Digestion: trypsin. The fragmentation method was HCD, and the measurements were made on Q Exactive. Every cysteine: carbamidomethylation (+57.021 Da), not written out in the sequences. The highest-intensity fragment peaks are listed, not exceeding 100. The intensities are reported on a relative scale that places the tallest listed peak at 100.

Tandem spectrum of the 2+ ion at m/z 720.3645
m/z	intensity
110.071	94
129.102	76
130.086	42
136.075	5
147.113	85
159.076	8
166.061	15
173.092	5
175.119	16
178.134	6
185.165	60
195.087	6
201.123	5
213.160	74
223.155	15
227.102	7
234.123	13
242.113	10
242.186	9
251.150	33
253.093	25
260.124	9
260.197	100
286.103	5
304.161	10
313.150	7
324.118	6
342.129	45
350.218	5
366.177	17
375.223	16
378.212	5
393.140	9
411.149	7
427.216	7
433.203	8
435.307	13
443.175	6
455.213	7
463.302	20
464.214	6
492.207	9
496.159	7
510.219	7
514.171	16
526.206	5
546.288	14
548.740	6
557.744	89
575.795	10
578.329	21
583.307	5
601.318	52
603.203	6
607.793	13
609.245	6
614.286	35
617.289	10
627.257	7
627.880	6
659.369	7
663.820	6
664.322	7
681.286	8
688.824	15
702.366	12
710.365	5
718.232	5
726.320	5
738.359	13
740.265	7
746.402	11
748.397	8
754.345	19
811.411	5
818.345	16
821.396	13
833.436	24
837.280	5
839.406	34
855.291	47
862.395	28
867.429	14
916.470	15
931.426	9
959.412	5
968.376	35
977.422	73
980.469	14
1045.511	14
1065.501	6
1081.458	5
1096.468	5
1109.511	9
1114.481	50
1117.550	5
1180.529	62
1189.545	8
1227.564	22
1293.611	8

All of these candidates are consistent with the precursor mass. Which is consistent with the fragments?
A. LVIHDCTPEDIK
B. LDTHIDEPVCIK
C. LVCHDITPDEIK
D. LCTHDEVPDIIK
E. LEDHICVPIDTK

A, i.e. LVIHDCTPEDIK. Matched ions (b and y): 20 for A, 5 for B, 12 for C, 6 for D and 3 for E.

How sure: 0.99
Explained peaks: 147.113 = y1, 260.197 = y2, 375.223 = y3, 601.318 = y5, 702.366 = y6, 862.395 = y7, 977.422 = y8, 1114.481 = y9, 557.744 = y9++, 1227.564 = y10, 614.286 = y10++, 663.820 = y11++, 213.160 = b2, 463.302 = b4, 578.329 = b5, 738.359 = b6, 839.406 = b7, 1065.501 = b9, 1180.529 = b10, 1293.611 = b11, 129.102 = y1-H2O, 130.086 = y1-NH3, 242.186 = y2-H2O, 583.307 = y5-H2O, 959.412 = y8-H2O, 1096.468 = y9-H2O, 548.740 = y9-H2O++, 821.396 = b7-H2O, 185.165 = a2, 435.307 = a4, 710.365 = a6, 811.411 = a7, 223.155 = int IH-CO, 227.102 = int PE, 251.150 = int IH, 253.093 = int HD, 324.118 = int PED-H2O, 342.129 = int PED, 350.218 = int VIH, 366.177 = int IHD, 443.175 = int TPED, 455.213 = int PEDI, 514.171 = int HDCT, 526.206 = int IHDC, 110.071 = imm H, 664.322 = y11++ 13C